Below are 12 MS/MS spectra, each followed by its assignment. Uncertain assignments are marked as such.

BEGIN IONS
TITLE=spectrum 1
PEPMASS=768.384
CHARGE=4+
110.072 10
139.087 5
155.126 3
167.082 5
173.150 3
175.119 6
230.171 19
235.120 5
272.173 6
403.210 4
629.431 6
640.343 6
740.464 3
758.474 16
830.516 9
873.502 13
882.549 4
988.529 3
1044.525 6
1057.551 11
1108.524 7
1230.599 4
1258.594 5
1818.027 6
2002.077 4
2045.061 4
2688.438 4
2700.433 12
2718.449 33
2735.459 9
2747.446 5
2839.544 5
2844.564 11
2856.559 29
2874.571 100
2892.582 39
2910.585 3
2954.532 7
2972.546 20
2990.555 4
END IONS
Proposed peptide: (+229.16)-K(+229.16)SSS(+79.97)ISEEK(+229.16)GDS(+79.97)DDEK(+229.16)PR, probability 35%; else (+229.16)-K(+229.16)S(+79.97)SSISEEK(+229.16)GDS(+79.97)DDEK(+229.16)PR, probability 25%; else (+229.16)-K(+229.16)SS(+79.97)SISEEK(+229.16)GDS(+79.97)DDEK(+229.16)PR, probability 20%; else something else, probability 20%
Positional isomers that this scan does not fully resolve.
Assignments (first sequence): 230.171 -> cleaved tag | 758.474 -> y(4) | 873.502 -> y(5) | 1057.551 -> y(7)-H3PO4 | 830.516 -> b(4)-H3PO4 | 629.431 -> y(3) | 1818.027 -> b(11)-H3PO4 | 272.173 -> y(2) | 175.119 -> y(1) | 2045.061 -> y(14)-H3PO4 | 740.464 -> y(4)-H2O | 988.529 -> y(6)

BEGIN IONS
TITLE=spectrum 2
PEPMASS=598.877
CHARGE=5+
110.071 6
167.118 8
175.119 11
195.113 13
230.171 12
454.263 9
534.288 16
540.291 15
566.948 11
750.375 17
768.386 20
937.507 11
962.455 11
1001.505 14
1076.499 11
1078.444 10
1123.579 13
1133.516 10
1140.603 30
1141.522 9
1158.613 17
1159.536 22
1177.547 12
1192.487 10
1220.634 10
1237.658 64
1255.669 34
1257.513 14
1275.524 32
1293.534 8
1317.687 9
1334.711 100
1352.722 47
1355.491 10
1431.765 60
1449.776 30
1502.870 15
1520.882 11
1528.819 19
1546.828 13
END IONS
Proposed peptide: (+229.16)-SHSGTS(+79.97)PDNTAPPPPPPRPQPSHS(+79.97)R, probability 20%; else (+229.16)-SHSGTS(+79.97)PDNTAPPPPPPRPQPS(+79.97)HSR, probability 20%; else (+229.16)-SHS(+79.97)GTSPDNTAPPPPPPRPQPSHS(+79.97)R, probability 15%; else (+229.16)-SHS(+79.97)GTSPDNTAPPPPPPRPQPS(+79.97)HSR, probability 15%; else something else, probability 30%
Positional isomers that this scan does not fully resolve.
Assignments (first sequence): 1334.711 -> y(12)-H3PO4 | 1237.658 -> y(11)-H3PO4 | 1431.765 -> y(13)-H3PO4 | 1275.524 -> b(10)-H2O | 1140.603 -> y(10)-H3PO4 | 768.386 -> b(6)-H3PO4 | 1528.819 -> y(14)-H3PO4 | 195.113 -> internal PP | 230.171 -> cleaved tag | 175.119 -> y(1) | 1192.487 -> b(9) | 1078.444 -> b(8) | 1141.522 -> y(9) | 454.263 -> b(2) | 1293.534 -> b(10) | 167.118 -> internal PP-CO | 110.071 -> imm H

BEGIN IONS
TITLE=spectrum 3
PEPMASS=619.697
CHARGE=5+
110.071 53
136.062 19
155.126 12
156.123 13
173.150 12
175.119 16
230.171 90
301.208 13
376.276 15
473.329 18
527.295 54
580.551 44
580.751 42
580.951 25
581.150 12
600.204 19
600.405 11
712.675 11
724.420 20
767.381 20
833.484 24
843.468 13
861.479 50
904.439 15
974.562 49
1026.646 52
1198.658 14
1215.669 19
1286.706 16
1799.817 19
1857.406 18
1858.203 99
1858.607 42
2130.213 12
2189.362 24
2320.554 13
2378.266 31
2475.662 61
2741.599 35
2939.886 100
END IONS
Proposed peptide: (+229.16)-APPQTHLPSGASSGTGSASATHGGGS(+79.97)PPGTR, probability 90%
Elemental formula: C122[13C]4H202N40[15N]O48P
Matched intensity: 37%
Bonds covered: 8 of 30
Residues whose order the peaks leave open: P2-T5, P8-G10, S12-S26, P27-T30
Assignments: 230.171 -> cleaved tag | 527.295 -> y(5) | 110.071 -> imm H | 861.479 -> b(6) | 974.562 -> b(7) | 833.484 -> a(6) | 724.420 -> b(5) | 767.381 -> y(9)-H3PO4 | 1215.669 -> b(10) | 175.119 -> y(1) | 1286.706 -> b(11) | 904.439 -> y(10)-H3PO4 | 301.208 -> b(1) | 843.468 -> b(6)-H2O

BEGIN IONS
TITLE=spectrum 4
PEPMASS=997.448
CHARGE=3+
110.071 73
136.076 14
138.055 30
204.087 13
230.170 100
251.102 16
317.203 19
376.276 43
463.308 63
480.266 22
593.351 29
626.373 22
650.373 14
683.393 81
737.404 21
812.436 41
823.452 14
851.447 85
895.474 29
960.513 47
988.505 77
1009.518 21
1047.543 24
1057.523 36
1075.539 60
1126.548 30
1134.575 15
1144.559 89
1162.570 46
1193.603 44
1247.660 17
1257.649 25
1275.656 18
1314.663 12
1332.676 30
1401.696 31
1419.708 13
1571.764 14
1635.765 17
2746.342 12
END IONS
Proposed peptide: (+229.16)-SYIGSNHSSLGSM(+15.99)S(+79.97)PSNM(+15.99)EGYSK(+229.16), probability 65%; else (+229.16)-SYIGSNHSSLGSM(+15.99)SPS(+79.97)NM(+15.99)EGYSK(+229.16), probability 30%
Positional isomers that this scan does not fully resolve.
Assignments (first sequence): 230.170 -> cleaved tag | 1144.559 -> b(9)-H2O | 851.447 -> b(6) | 683.393 -> y(4) | 988.505 -> b(7) | 110.071 -> imm H | 463.308 -> y(2) | 1075.539 -> b(8) | 960.513 -> a(7) | 1162.570 -> b(9) | 1193.603 -> y(9)-CH4SO | 376.276 -> y(1) | 812.436 -> y(5) | 1057.523 -> b(8)-H2O | 1401.696 -> b(12)-H2O | 1332.676 -> b(11) | 895.474 -> y(6)-CH4SO | 593.351 -> b(3) | 1257.649 -> b(10)-H2O | 1047.543 -> a(8) | 480.266 -> b(2) | 626.373 -> y(3) | 1009.518 -> y(7)-CH4SO | 737.404 -> b(5) | 317.203 -> b(1) | 1275.656 -> b(10) | 1247.660 -> a(10) | 1635.765 -> b(14)-H3PO4 | 251.102 -> internal YS | 1134.575 -> a(9) | 650.373 -> b(4) | 136.076 -> imm Y | 823.452 -> a(6) | 1419.708 -> b(12) | 1314.663 -> b(11)-H2O

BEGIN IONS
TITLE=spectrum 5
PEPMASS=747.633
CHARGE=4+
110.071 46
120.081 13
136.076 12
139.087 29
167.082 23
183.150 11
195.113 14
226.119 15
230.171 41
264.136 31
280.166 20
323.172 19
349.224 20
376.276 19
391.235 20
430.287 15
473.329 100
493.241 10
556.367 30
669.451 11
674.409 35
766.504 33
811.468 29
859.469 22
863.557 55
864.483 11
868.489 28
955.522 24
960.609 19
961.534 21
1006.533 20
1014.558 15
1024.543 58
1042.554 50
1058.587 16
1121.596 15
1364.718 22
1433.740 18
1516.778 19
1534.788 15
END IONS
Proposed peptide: (+229.16)-LSPFHGSSPPQSTPLS(+79.97)PPPLT(+79.97)PK(+229.16), probability 55%; else (+229.16)-LSPFHGSSPPQST(+79.97)PLSPPPLT(+79.97)PK(+229.16), probability 30%; else (+229.16)-LSPFHGSSPPQS(+79.97)TPLSPPPLT(+79.97)PK(+229.16), probability 15%
Positional isomers that this scan does not fully resolve.
Assignments (first sequence): 473.329 -> y(2) | 1024.543 -> b(8)-H2O | 863.557 -> y(6)-H3PO4 | 1042.554 -> b(8) | 110.071 -> imm H | 230.171 -> cleaved tag | 674.409 -> b(4) | 766.504 -> y(5)-H3PO4 | 556.367 -> y(3)-H3PO4 | 811.468 -> b(5) | 868.489 -> b(6) | 955.522 -> b(7) | 1364.718 -> b(11) | 961.534 -> y(6) | 960.609 -> y(7)-H3PO4 | 323.172 -> internal PPQ | 376.276 -> y(1) | 1433.740 -> b(12)-H2O | 1058.587 -> y(7) | 1534.788 -> b(13)-H2O | 1121.596 -> b(9)-H2O | 430.287 -> b(2) | 226.119 -> internal PQ | 1014.558 -> a(8) | 195.113 -> internal PP | 120.081 -> imm F | 864.483 -> y(5) | 669.451 -> y(4)-H3PO4

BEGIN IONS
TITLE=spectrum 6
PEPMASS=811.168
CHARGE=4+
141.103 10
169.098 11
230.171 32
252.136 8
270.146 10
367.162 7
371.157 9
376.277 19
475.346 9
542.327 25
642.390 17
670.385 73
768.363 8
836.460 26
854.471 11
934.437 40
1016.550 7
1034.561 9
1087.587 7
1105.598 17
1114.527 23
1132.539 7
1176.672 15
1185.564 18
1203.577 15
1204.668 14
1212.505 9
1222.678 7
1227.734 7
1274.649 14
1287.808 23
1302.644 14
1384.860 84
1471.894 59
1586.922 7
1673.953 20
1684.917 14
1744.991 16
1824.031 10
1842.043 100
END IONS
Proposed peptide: (+229.16)-RSS(+79.97)QPS(+79.97)PTAVPASDSPPTK(+229.16)QEVK(+229.16), probability 40%; else (+229.16)-RS(+79.97)SQPS(+79.97)PTAVPASDSPPTK(+229.16)QEVK(+229.16), probability 30%; else (+229.16)-RSS(+79.97)QPSPT(+79.97)AVPASDSPPTK(+229.16)QEVK(+229.16), probability 15%; else (+229.16)-RS(+79.97)SQPSPT(+79.97)AVPASDSPPTK(+229.16)QEVK(+229.16), probability 10%
Positional isomers that this scan does not fully resolve.
Assignments (first sequence): 1842.043 -> y(13) | 1384.860 -> y(8) | 670.385 -> b(4)-H3PO4 | 1471.894 -> y(9) | 934.437 -> b(6)-H3PO4 | 230.171 -> cleaved tag | 542.327 -> b(3)-H3PO4 | 1287.808 -> y(7) | 1673.953 -> y(11) | 376.277 -> y(1) | 1744.991 -> y(12) | 1203.577 -> b(9)-H3PO4 | 1302.644 -> b(10)-H3PO4 | 169.098 -> internal PA | 1824.031 -> y(13)-H2O | 141.103 -> internal PA-CO | 270.146 -> internal PTA | 475.346 -> y(2) | 371.157 -> internal PASD | 1212.505 -> b(8)-H2O | 252.136 -> internal PTA-H2O | 768.363 -> b(4) | 1132.539 -> b(8)-H3PO4 | 1586.922 -> y(10)

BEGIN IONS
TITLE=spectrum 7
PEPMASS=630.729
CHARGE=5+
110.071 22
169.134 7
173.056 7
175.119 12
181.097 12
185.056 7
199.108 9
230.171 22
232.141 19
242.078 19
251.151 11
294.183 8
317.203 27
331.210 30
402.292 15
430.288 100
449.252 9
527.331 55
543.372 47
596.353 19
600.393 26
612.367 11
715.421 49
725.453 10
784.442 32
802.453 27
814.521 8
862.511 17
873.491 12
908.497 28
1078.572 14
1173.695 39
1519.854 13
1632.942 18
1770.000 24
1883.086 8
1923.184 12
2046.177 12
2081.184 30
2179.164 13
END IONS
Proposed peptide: (+229.16)-SLLGDSAPTLHLNK(+229.16)GT(+79.97)PSQS(+79.97)PVVGR, probability 75%; else (+229.16)-SLLGDSAPT(+79.97)LHLNK(+229.16)GTPSQS(+79.97)PVVGR, probability 25%
Positional isomers that this scan does not fully resolve.
Assignments (first sequence): 430.288 -> b(2) | 527.331 -> y(5) | 715.421 -> b(5) | 543.372 -> b(3) | 784.442 -> b(6)-H2O | 331.210 -> y(3) | 908.497 -> y(9)-H3PO4 | 802.453 -> b(6) | 317.203 -> b(1) | 600.393 -> b(4) | 230.171 -> cleaved tag | 110.071 -> imm H | 596.353 -> y(6)-H3PO4 | 232.141 -> y(2) | 402.292 -> a(2) | 2179.164 -> y(18)-H3PO4 | 181.097 -> internal PT-H2O | 175.119 -> y(1) | 2046.177 -> b(16)-H3PO4 | 873.491 -> b(7) | 251.151 -> internal LH | 449.252 -> internal PTLH | 199.108 -> internal PT | 173.056 -> internal GD

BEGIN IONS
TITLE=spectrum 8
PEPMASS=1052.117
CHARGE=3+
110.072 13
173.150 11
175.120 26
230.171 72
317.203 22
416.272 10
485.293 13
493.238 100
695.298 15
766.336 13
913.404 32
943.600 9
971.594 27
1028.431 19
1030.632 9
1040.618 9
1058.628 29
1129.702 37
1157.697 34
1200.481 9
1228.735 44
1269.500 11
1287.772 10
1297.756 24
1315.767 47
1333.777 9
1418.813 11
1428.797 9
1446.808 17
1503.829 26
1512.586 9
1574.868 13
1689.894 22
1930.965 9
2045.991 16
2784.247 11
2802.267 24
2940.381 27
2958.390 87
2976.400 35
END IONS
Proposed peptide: (+229.16)-SVS(+79.97)K(+229.16)ESVASMGADS(+79.97)GDDFASDGSSSR, probability 85%; else (+229.16)-SVSK(+229.16)ES(+79.97)VASMGADS(+79.97)GDDFASDGSSSR, probability 10%
Positional isomers that this scan does not fully resolve.
Elemental formula: C115[13C]8H200N32[15N]2O56P2S
Matched intensity: 63%
Bonds covered: 9 of 25
Residues whose order the peaks leave open: S3-S14, G15-D16, S20-D21, G22-S25
Assignments (first sequence): 493.238 -> y(5) | 230.171 -> cleaved tag | 1315.767 -> b(9)-H3PO4 | 1228.735 -> b(8)-H3PO4 | 1157.697 -> b(7)-H3PO4 | 913.404 -> y(9) | 1058.628 -> b(6)-H3PO4 | 971.594 -> b(5)-H3PO4 | 175.120 -> y(1) | 1503.829 -> b(11)-H3PO4 | 1689.894 -> b(13)-H3PO4 | 317.203 -> b(1) | 1028.431 -> y(10) | 1446.808 -> b(10)-H3PO4 | 695.298 -> y(7) | 766.336 -> y(8) | 485.293 -> b(3)-H3PO4 | 1574.868 -> b(12)-H3PO4 | 1269.500 -> y(13)-H3PO4 | 416.272 -> b(2) | 1512.586 -> y(16)-H3PO4 | 1200.481 -> y(12)

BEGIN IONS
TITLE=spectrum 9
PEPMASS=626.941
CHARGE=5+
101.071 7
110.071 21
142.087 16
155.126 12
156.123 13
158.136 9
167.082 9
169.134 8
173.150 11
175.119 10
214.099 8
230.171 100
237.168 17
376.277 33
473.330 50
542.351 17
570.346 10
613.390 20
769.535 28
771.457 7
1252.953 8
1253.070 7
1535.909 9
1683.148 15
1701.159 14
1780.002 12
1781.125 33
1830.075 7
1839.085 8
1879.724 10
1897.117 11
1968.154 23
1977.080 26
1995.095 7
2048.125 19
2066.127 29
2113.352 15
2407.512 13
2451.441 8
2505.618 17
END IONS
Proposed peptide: (+229.16)-LK(+229.16)S(+79.97)PSQK(+229.16)QDGGTAPVASAS(+79.97)PK(+229.16), probability 85%; else (+229.16)-LK(+229.16)SPS(+79.97)QK(+229.16)QDGGTAPVASAS(+79.97)PK(+229.16), probability 10%
Positional isomers that this scan does not fully resolve.
Elemental formula: C119[13C]16H230N30[15N]4O45P2
Matched intensity: 58%
Bonds covered: 5 of 20
Residues whose order the peaks leave open: L1-D9, G10-T12, P14-S19
Assignments (first sequence): 230.171 -> cleaved tag | 473.330 -> y(2) | 376.277 -> y(1) | 2066.127 -> b(13) | 769.535 -> b(3)-H3PO4 | 1977.080 -> b(12)-H2O | 1968.154 -> b(13)-H3PO4 | 613.390 -> y(4)-H3PO4 | 2048.125 -> b(13)-H2O | 237.168 -> y(2)^2 | 542.351 -> y(3)-H3PO4 | 1780.002 -> b(9) | 1897.117 -> b(12)-H3PO4 | 771.457 -> y(6)-H3PO4 | 1995.095 -> b(12) | 101.071 -> imm Q

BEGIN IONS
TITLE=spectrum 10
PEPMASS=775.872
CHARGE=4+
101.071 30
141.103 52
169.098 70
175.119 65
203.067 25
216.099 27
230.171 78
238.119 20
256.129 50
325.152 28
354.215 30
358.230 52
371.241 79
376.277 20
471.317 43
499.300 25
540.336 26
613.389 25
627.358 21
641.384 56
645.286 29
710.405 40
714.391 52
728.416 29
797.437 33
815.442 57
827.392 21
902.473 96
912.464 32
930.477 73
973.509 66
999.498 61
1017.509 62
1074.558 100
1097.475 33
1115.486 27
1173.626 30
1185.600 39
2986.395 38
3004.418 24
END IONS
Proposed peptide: (+229.16)-QLS(+79.97)TSSDSPAPASSSSQVTASTSQQPVR, probability 80%; else (+229.16)-QLST(+79.97)SSDSPAPASSSSQVTASTSQQPVR, probability 10%; else (+229.16)-QLSTS(+79.97)SDSPAPASSSSQVTASTSQQPVR, probability 5%
Positional isomers that this scan does not fully resolve.
Assignments (first sequence): 1074.558 -> y(10) | 902.473 -> y(8) | 371.241 -> y(3) | 230.171 -> cleaved tag | 930.477 -> b(7)-H3PO4 | 169.098 -> internal PA | 973.509 -> y(9) | 175.119 -> y(1) | 1017.509 -> b(8)-H3PO4 | 815.442 -> y(7) | 641.384 -> b(4)-H3PO4 | 141.103 -> internal PA-CO | 714.391 -> y(6) | 358.230 -> b(1) | 256.129 -> internal SPA | 471.317 -> b(2) | 1185.600 -> b(10)-H3PO4 | 1097.475 -> b(8)-H2O | 354.215 -> y(3)-NH3 | 101.071 -> imm Q | 1173.626 -> y(11) | 728.416 -> b(5)-H3PO4 | 1115.486 -> b(8) | 216.099 -> internal SQ | 540.336 -> b(3)-H3PO4 | 203.067 -> internal SD | 499.300 -> y(4) | 627.358 -> y(5) | 238.119 -> internal SPA-H2O

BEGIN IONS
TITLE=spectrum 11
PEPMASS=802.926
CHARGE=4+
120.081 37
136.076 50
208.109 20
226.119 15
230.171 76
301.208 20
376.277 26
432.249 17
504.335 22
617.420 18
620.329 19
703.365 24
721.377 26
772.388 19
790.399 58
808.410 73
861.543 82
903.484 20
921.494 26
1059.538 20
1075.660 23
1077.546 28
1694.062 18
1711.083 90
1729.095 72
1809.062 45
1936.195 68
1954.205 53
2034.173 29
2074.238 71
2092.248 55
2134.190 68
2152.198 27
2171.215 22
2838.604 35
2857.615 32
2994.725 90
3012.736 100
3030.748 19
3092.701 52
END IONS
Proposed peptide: (+229.16)-AMSTTSISS(+79.97)PQPGK(+229.16)LRS(+79.97)PFLQK(+229.16), probability 90%; else (+229.16)-AMSTTSIS(+79.97)SPQPGK(+229.16)LRS(+79.97)PFLQK(+229.16), probability 5%
Positional isomers that this scan does not fully resolve.
Elemental formula: C127[13C]12H235N32[15N]3O44P2S
Matched intensity: 49%
Bonds covered: 12 of 21
Residues whose order the peaks leave open: S3-T4, S8-S9, P10-Q11, P12-S17, P18-F19
Assignments (first sequence): 1711.083 -> y(11)-H3PO4 | 861.543 -> y(5) | 230.171 -> cleaved tag | 808.410 -> b(6) | 1936.195 -> y(13)-H3PO4 | 790.399 -> b(6)-H2O | 1809.062 -> y(11) | 120.081 -> imm F | 2034.173 -> y(13) | 1077.546 -> b(9)-H3PO4 | 921.494 -> b(7) | 376.277 -> y(1) | 721.377 -> b(5) | 703.365 -> b(5)-H2O | 504.335 -> y(2) | 301.208 -> b(1) | 903.484 -> b(7)-H2O | 620.329 -> b(4) | 617.420 -> y(3) | 432.249 -> b(2) | 226.119 -> internal PQ

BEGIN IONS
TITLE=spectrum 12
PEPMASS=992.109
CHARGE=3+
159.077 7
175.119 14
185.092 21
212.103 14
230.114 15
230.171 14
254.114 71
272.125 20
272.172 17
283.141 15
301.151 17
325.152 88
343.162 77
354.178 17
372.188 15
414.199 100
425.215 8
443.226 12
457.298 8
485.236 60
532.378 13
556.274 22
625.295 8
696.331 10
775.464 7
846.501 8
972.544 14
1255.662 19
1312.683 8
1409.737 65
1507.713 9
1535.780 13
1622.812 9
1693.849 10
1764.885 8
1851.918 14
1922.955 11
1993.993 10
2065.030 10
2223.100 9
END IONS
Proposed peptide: (+42.01)-AASAAAASAAAASAASGS(+79.97)PGPGEGS(+79.97)AGGEK(+229.16)R, probability 55%; else (+42.01)-AASAAAASAAAASAAS(+79.97)GSPGPGEGS(+79.97)AGGEK(+229.16)R, probability 15%; else (+42.01)-AASAAAASAAAAS(+79.97)AASGSPGPGEGS(+79.97)AGGEK(+229.16)R, probability 15%; else (+42.01)-AASAAAAS(+79.97)AAAASAASGSPGPGEGS(+79.97)AGGEK(+229.16)R, probability 5%
Positional isomers that this scan does not fully resolve.
Assignments (first sequence): 414.199 -> b(5) | 325.152 -> b(4)-H2O | 343.162 -> b(4) | 254.114 -> b(3)-H2O | 1409.737 -> y(13)-H3PO4 | 485.236 -> b(6) | 556.274 -> b(7) | 185.092 -> b(2) | 272.125 -> b(3) | 1255.662 -> y(11)-H3PO4 | 301.151 -> internal ASAA | 230.114 -> internal ASA | 972.544 -> y(8)-H3PO4 | 230.171 -> cleaved tag | 175.119 -> y(1) | 212.103 -> internal GPG | 532.378 -> y(2) | 696.331 -> b(9)-H2O | 1507.713 -> y(13) | 625.295 -> b(8)-H2O | 846.501 -> y(6) | 1312.683 -> y(12)-H3PO4 | 775.464 -> y(5) | 159.077 -> internal AS

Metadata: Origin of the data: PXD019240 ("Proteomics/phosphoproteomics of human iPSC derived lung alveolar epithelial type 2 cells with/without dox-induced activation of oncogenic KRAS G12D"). The sample comes from Homo sapiens. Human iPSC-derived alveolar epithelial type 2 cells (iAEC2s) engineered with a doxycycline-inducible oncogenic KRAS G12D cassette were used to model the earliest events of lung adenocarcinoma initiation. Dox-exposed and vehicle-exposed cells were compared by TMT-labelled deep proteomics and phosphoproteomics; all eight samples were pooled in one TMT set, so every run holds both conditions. The peptides result from digestion with trypsin. The instrument was Q Exactive HF-X. Processing: isotope clusters collapsed and converted to charge 1; other peaks left as measured.